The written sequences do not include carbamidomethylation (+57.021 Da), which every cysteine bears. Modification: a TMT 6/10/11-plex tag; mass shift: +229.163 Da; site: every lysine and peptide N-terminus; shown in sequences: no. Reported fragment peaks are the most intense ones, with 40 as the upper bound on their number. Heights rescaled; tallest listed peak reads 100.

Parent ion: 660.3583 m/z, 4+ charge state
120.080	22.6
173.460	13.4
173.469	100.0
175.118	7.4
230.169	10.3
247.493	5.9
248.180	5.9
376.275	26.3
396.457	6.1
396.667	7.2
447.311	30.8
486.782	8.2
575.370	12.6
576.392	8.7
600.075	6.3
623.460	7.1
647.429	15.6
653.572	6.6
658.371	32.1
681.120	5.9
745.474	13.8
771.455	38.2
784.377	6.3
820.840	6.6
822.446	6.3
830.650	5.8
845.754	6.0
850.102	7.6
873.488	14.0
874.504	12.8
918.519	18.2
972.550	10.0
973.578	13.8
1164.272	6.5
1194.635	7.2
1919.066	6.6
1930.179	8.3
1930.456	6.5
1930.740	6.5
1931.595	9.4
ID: GAAGTALFFEDQEVVEGLQAK - 99%
Molecular formula: C113[13C]8H190N26[15N]2O37
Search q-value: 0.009
From protein: Putative nitroreductase family protein (CTHT_0068060, G0SGZ0)
Location: 96-116
Measured neutral mass: 2637.404 Da
Residues the ladder does not order: G1-A6, F9-E10, D11-V14, V15-E16, G17-L18
Peaks accounted for:
- 376.28: y1
- 447.31: y2
- 575.37: y3
- 745.47: y5
- 973.58: y7
- 658.37: b6
- 771.46: b7
- 918.52: b8
- 1194.64: b10
- 120.08: F immonium
- 230.17: tag ion

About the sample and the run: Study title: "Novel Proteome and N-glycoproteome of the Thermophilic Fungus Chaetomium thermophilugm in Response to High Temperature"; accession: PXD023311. The sample material stems from Thermochaetoides thermophila. Sample details: strain: CGMCC 3.17990; material: mycelium; medium: CCM medium; time: 3 days growth; temperature: 30, 50 and 55 °C mixed in one TMT set; fraction: 13. Digestion of the proteins employed trypsin. Fragment spectra were generated by HCD and measured on Q Exactive Plus.